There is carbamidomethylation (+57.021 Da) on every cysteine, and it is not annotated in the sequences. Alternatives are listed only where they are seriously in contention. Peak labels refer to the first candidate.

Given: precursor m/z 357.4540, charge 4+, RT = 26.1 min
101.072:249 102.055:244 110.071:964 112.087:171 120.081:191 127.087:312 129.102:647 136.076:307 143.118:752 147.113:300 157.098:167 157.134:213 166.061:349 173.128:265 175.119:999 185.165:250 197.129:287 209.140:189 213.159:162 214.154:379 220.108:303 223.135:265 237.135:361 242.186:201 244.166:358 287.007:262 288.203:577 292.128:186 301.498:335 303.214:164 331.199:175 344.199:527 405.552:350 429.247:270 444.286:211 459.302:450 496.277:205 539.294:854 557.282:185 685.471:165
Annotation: {"y1 +R": 175.119, "y3²⁺ +NR": 223.135, "y5²⁺ +IE": 344.199, "y7²⁺ +AV": 429.247, "y9²⁺ +GY": 539.294, "y10³⁺ +H": 405.552, "b2 +IV": 213.159, "y4-NH3": 557.282, "a2": 185.165, "internal-GYA": 292.128, "imm E": 102.055, "imm H": 110.071, "imm R-NH3": 112.087, "imm Y": 136.076}
Top hit: IVHGYAVIENRR
Assignment confidence: very strong
PTMs: none | Elemental formula: C63H103N21O17 | Calculated monoisotopic mass: 1425.7841 Da | Matched intensity: 42% | Cleavages seen: 6 of 11 | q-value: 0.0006 | From protein: Thioesterase family protein (OGH68_27430, A0ABY6ICU6) | Position in protein: 290-301 | Species: Streptomyces peucetius

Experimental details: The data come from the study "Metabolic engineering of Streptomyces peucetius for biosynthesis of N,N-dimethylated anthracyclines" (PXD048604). The sample was sourced from Streptomyces peucetius subsp. caesius. The digestion used trypsin. Spectra from Q Exactive HF, fragmentation method HCD.